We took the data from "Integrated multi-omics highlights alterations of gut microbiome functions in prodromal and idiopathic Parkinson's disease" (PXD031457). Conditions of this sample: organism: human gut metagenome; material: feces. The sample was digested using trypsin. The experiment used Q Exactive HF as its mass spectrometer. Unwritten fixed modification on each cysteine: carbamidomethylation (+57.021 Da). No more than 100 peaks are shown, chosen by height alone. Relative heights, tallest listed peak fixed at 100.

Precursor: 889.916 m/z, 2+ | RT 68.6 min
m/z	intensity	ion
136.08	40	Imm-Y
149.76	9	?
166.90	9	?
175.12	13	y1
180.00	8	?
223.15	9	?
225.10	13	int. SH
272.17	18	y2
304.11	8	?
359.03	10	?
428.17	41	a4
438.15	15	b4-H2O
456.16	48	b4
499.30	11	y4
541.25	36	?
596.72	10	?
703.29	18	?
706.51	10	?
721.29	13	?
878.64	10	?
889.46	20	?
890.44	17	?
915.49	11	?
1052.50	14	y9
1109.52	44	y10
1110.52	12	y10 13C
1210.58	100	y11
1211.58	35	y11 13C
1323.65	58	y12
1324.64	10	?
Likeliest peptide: ACSHITGGGFYENIPR
ID confidence: fairly high, 90%
Chemical formula: C77H115N23O24S
Monoisotopic mass: 1777.8206 Da
Bond coverage: 7 of 15
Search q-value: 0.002
Neutral mass: 1777.817 Da